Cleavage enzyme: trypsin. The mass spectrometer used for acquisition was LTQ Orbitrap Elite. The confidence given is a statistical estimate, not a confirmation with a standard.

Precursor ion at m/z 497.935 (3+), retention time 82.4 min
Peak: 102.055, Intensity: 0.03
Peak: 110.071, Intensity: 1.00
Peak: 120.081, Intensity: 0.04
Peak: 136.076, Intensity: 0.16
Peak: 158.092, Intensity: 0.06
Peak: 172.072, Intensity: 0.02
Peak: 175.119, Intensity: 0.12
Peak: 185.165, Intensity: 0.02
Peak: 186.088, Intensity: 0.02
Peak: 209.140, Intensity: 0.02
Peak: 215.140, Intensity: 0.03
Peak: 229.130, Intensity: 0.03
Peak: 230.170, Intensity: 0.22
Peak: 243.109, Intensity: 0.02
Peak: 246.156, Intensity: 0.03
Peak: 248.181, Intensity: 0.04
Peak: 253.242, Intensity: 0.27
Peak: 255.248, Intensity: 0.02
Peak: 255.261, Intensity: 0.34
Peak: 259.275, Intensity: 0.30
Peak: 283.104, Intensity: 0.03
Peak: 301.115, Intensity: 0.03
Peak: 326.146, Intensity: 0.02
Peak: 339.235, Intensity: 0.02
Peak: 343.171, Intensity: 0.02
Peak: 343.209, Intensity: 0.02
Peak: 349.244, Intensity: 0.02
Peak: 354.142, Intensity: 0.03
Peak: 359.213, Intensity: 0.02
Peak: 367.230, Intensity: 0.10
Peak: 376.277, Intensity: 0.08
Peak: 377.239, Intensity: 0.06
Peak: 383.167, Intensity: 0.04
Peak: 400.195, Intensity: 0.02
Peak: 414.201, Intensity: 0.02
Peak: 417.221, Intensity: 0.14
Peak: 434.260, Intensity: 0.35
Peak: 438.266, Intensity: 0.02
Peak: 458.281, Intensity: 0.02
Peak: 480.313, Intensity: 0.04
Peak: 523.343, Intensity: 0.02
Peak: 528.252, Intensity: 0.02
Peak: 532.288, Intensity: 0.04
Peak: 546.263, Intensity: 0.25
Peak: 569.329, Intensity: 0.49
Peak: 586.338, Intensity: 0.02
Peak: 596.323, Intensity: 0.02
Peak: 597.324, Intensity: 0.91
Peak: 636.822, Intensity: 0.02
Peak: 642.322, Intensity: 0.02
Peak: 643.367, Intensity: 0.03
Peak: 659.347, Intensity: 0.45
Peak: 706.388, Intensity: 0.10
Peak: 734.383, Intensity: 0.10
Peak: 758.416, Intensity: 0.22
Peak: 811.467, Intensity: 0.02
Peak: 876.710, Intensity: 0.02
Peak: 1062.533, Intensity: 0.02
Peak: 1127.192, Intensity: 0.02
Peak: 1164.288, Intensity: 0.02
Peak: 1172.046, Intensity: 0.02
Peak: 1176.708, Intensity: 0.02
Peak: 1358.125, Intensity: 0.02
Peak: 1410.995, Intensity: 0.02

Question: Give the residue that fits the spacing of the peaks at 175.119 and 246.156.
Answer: The peaks are 71.037 apart, matching alanine (A) with residue mass 71.037.

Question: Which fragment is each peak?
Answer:
175.119	y1 +R
246.156	y2 +A
417.221	y4 +GN
546.263	y5 +E
659.347	y6 +I
758.416	y7 +V
377.239	b1 +(+229.16)-F
434.260	b2 +G
597.324	b3 +Y
734.383	b4 +H
158.092	y1-NH3
229.130	y2-NH3
343.171	y3-NH3
400.195	y4-NH3
528.252	y5-H2O
642.322	y6-NH3
349.244	a1
569.329	a3
706.388	a4
172.072	int. GN
186.088	int. NA
243.109	int. GNA
283.104	int. EGN-H2O
301.115	int. EGN
414.201	int. IEGN
102.055	imm. E
110.071	imm. H
120.081	imm. F
136.076	imm. Y
230.170	cleaved tag

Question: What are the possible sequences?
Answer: (+229.16)-FGYHVIEGNAR - firm, 99%

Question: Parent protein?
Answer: Uncharacterized protein (MGAL_10B019201, A0A8B6BYR4), residues 163 to 173.

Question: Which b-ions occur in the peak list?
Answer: b1, b2, b3 and b4.

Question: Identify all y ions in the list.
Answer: y1, y2, y4, y5, y6 and y7.